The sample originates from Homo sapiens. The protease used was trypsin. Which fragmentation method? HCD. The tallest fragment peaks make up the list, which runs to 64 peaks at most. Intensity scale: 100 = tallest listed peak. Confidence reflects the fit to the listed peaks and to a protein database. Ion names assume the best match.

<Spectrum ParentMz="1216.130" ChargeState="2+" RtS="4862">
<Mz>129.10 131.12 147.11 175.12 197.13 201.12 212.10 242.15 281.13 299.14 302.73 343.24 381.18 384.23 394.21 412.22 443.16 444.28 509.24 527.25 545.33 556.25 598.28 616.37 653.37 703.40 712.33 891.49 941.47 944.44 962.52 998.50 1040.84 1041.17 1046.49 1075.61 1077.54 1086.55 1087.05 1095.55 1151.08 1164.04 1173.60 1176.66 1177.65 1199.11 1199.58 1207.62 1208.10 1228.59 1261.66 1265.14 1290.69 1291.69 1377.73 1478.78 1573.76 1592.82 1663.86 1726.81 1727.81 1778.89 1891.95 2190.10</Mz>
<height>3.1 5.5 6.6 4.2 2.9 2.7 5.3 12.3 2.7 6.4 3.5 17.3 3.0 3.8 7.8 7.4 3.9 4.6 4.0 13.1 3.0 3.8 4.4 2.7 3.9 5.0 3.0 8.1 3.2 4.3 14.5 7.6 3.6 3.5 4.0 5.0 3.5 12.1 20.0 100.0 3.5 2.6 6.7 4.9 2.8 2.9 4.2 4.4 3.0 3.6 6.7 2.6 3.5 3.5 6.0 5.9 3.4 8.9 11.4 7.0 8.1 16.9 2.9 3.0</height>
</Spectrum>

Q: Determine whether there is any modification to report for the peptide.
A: Yes. What should be reported: deamidation on N8.

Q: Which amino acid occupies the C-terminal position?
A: It is lysine (K).

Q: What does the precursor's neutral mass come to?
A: By the relation M = (m/z − 1.00728) × 2, M is 2430.245 Da.

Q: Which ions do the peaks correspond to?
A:
129.10 → y1-H2O
147.11 → y1
197.13 → int. PV
201.12 → int. SL
212.10 → int. PGG
242.15 → b2
299.14 → int. PGGS
343.24 → y3
412.22 → int. PGGSL
444.28 → y4
527.25 → int. PGGSLN(+0.98)
545.33 → y5
616.37 → y6
653.37 → b7
703.40 → y7
891.49 → y9
962.52 → y10
1075.61 → y11
1086.55 → y23-H2O 2+
1087.05 → y23-NH3 2+
1095.55 → y23 2+
1151.08 → y24-NH3 2+
1176.66 → y12
1207.62 → prec-NH3 2+
1290.69 → y13
1291.69 → y13 isotope
1377.73 → y14
1478.78 → y15
1592.82 → y16
1663.86 → y17
1778.89 → y18
2190.10 → y23

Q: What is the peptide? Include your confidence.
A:
1. LQPGGSLN(+0.98)ANTSNTIASTSATTPVK	almost certain

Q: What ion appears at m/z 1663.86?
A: At m/z 1663.86 the ion is y17, which denotes the last 17 residues (ANTSNTIASTSATTPVK), charge 1+.

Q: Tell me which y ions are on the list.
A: y1, y3, y4, y5, y6, y7, y9, y10, y11, y12, y13, y14, y15, y16, y17, y18 and y23.